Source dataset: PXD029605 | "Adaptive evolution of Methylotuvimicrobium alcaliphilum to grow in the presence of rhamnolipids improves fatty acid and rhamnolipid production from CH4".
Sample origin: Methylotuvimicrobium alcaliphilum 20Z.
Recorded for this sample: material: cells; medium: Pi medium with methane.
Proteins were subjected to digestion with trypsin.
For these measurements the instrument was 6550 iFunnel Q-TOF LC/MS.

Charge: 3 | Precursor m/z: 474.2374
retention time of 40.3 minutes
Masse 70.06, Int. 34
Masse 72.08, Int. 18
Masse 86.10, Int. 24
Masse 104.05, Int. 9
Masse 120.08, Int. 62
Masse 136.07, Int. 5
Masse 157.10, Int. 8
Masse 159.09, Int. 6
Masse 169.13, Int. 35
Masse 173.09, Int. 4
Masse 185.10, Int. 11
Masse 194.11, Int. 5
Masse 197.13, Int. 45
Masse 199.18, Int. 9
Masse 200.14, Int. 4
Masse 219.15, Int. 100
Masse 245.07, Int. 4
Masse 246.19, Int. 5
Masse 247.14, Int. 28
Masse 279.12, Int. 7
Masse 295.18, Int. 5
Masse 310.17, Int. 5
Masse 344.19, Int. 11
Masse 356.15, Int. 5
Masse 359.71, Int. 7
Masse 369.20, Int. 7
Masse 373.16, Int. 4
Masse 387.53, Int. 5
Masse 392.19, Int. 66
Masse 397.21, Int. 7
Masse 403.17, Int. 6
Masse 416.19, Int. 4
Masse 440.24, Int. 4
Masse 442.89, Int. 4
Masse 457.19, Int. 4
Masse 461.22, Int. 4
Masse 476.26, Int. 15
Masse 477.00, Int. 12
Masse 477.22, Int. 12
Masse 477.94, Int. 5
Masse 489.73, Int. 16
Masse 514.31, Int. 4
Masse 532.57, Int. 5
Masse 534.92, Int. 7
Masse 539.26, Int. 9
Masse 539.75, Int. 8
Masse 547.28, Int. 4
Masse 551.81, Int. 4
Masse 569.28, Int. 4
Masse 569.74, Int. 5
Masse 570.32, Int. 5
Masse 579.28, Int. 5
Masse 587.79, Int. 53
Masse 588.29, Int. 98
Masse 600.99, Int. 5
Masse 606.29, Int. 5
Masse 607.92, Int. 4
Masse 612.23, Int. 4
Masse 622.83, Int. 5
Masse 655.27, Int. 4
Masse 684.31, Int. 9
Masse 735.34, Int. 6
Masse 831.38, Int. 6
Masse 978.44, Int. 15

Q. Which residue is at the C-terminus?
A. R (arginine).

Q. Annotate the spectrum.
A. 369.20 -> y3 +GHR, 185.10 -> y3²⁺, 440.24 -> y4 +A, 569.28 -> y5 +E, 684.31 -> y6 +D, 831.38 -> y7 +F, 416.19 -> y7²⁺, 978.44 -> y8 +F, 489.73 -> y8²⁺, 539.26 -> y9²⁺ +V, 587.79 -> y10²⁺ +P, 392.19 -> y10³⁺, 247.14 -> b2 +FV, 344.19 -> b3 +P, 579.28 -> y10-NH3²⁺, 219.15 -> a2, 169.13 -> internal VP-CO, 197.13 -> internal VP, 606.29 -> internal PVFFD, 735.34 -> internal PVFFDE, 70.06 -> immonium P, 72.08 -> immonium V, 120.08 -> immonium F

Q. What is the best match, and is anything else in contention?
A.
#1 FVPVFFDEAGHR (very high)